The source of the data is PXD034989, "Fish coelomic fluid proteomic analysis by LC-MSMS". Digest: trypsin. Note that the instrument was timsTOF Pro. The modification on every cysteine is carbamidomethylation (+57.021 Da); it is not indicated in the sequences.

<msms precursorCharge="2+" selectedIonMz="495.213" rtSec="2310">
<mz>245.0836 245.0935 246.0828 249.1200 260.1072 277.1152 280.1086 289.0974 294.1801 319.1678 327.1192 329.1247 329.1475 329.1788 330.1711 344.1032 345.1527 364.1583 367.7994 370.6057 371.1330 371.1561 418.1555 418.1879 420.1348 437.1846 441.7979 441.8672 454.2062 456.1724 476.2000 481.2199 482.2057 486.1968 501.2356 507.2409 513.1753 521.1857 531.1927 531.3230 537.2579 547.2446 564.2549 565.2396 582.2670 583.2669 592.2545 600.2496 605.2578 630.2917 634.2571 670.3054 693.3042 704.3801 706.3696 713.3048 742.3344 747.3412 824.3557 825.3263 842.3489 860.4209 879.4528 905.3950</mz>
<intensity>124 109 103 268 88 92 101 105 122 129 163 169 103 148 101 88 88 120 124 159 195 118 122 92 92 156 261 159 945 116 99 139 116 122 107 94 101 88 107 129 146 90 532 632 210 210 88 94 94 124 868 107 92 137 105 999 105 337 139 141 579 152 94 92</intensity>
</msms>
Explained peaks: 294.1801 y2 +FK, 454.2062 y3 +C, 582.2670 y4 +Q, 713.3048 y5 +M, 842.3489 y6 +E, 277.1152 b2 +FE, 437.1846 y3-17, 564.2549 y4-18, 565.2396 y4-17, 825.3263 y6-17, 249.1200 a2, 486.1968 precursor-18^2, 420.1348 internal MQC
Call: FEMQCFK
ID confidence: 0.99
Other candidates: -
Bonds covered: 5 of 6 | Order not fixed by the main ion series: F6-K7